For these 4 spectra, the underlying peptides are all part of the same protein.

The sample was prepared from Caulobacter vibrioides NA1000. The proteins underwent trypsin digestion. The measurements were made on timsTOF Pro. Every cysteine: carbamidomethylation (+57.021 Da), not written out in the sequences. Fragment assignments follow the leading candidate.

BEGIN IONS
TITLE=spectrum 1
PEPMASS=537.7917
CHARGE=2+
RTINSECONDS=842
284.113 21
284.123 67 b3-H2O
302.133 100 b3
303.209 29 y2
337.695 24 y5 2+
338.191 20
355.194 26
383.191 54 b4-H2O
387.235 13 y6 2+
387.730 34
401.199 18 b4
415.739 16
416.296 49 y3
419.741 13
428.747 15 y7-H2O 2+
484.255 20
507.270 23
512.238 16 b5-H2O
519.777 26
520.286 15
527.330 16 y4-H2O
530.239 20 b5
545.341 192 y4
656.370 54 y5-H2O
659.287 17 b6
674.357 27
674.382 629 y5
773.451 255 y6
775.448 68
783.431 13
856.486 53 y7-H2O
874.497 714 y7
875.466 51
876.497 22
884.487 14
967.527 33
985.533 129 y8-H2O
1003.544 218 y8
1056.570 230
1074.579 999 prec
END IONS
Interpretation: AETVEELKR (confident)

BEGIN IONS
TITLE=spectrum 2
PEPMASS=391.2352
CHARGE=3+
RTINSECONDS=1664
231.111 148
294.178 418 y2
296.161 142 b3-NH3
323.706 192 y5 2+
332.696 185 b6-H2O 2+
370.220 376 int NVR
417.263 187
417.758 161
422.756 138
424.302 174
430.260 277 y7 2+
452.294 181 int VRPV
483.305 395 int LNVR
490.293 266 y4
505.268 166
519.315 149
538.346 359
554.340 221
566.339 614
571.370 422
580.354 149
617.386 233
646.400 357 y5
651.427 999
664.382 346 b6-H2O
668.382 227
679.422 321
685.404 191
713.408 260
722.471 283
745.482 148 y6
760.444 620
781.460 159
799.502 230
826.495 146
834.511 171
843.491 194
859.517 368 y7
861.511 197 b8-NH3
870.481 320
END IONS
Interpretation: QALNVRPVFK (confident)

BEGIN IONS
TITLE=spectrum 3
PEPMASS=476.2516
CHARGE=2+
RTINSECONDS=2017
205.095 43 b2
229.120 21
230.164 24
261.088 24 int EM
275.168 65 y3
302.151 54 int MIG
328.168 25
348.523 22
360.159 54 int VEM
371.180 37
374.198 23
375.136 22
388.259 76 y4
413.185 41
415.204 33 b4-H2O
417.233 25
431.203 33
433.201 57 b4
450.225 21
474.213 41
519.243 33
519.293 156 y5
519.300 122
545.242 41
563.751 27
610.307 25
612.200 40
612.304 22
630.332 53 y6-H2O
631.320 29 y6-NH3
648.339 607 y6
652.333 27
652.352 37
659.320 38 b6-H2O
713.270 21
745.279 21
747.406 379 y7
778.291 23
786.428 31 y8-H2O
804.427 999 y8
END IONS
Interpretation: FGVEMIGAK (confident)

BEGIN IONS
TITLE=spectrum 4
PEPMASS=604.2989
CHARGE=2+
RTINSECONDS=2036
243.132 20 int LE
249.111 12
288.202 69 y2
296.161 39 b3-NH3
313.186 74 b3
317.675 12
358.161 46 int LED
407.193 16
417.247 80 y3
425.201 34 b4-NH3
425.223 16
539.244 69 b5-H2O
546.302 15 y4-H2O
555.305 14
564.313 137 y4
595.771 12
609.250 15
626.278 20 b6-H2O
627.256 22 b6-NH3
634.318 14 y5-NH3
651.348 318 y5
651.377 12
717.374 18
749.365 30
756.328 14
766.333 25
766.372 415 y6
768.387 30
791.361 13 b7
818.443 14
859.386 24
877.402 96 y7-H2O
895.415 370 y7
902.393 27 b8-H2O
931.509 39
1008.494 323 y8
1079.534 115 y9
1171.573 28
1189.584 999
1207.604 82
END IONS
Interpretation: QALEDSFEIR (confident)

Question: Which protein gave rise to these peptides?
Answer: Carbamoyl phosphate synthase large chain (carB, Q9A4D6).

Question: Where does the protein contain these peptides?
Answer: FGVEMIGAK (111-119), QALNVRPVFK (520-529), AETVEELKR (815-823), QALEDSFEIR (1047-1056).

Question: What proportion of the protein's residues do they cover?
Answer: 3% of the sequence (38 out of 1099 residues).